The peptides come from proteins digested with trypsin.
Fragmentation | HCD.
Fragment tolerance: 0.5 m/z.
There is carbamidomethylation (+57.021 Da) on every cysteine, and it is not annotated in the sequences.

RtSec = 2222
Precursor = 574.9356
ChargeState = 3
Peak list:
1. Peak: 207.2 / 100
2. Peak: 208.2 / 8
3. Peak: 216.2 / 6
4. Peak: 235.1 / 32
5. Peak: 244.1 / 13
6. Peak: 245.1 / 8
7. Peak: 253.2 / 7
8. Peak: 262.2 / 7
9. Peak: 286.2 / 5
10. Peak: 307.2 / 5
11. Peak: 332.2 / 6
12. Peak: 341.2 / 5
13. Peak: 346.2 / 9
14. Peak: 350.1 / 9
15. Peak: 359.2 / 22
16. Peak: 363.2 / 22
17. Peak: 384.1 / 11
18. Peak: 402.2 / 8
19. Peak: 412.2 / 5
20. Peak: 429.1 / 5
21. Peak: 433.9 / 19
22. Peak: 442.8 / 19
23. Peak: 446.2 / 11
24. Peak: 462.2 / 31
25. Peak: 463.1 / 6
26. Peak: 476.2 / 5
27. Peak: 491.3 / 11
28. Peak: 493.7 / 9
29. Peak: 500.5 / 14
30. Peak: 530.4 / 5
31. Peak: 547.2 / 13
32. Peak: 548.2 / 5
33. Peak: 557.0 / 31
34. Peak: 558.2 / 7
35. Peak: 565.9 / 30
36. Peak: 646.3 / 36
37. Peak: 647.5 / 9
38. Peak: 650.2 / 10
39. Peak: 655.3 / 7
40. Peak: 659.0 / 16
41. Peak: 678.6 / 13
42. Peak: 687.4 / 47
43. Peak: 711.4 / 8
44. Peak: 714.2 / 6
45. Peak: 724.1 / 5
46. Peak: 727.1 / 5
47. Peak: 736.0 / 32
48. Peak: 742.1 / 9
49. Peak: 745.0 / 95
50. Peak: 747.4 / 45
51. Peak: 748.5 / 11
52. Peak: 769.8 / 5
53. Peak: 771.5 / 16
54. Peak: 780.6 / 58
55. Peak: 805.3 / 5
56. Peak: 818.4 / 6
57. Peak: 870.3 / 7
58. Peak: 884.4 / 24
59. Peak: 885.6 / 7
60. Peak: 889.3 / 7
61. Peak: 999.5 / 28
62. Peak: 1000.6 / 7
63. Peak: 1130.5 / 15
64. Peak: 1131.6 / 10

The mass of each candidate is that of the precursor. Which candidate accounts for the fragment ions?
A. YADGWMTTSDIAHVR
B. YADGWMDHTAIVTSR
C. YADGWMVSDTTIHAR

YADGWMDHTAIVTSR, option B. Matches among the b and y ions: 11 for A, 18 for B and 11 for C.

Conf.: confident, 99%
Assigned peaks: 207.2 (a2) | 235.1 (b2) | 244.1 (y2-H2O) | 262.2 (y2) | 346.2 (y3-NH3) | 350.1 (b3) | 363.2 (y3) | 442.8 (y8^2+) | 462.2 (y4) | 463.1 (y4 isotope) | 500.5 (y9^2+) | 565.9 (y10^2+) | 646.3 (y6) | 650.2 (y11-NH3^2+ or y11-H2O^2+) | 659.0 (y11^2+) | 687.4 (y12^2+) | 736.0 (y13-H2O^2+) | 745.0 (y13^2+) | 747.4 (y7) | 748.5 (y7 isotope) | 771.5 (y14-H2O^2+) | 780.6 (y14^2+) | 884.4 (y8) | 999.5 (y9) | 1000.6 (y9 isotope) | 1130.5 (y10) | 1131.6 (y10 isotope)